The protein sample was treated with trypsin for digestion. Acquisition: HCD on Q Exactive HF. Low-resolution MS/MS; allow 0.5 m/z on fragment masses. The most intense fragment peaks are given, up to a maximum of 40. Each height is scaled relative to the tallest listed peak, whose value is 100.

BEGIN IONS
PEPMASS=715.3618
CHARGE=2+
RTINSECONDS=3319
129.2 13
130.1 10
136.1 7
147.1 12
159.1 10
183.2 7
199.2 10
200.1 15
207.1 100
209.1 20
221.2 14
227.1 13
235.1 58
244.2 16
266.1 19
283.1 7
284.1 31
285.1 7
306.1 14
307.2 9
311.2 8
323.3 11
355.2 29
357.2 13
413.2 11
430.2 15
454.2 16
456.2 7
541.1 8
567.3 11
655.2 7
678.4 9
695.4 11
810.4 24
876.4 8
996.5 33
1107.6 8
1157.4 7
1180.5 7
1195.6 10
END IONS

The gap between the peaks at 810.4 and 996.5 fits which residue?
gap=186.1; residue=tryptophan (W); residue mass=186.1

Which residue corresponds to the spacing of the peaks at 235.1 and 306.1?
The peaks are 71.0 apart, matching alanine (A) with residue mass 71.0.

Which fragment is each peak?
129.2 -> y1-18, 147.1 -> y1, 159.1 -> imm. W, 207.1 -> a2, 235.1 -> b2, 266.1 -> y2-18, 284.1 -> y2, 306.1 -> b3, 355.2 -> y3, 454.2 -> y4, 567.3 -> y5, 678.4 -> y6-17, 695.4 -> y6, 810.4 -> y7, 996.5 -> y8, 1195.6 -> y10

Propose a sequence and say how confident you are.
SFAQWDQLVAHK
Confidence: high

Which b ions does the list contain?
b2 and b3.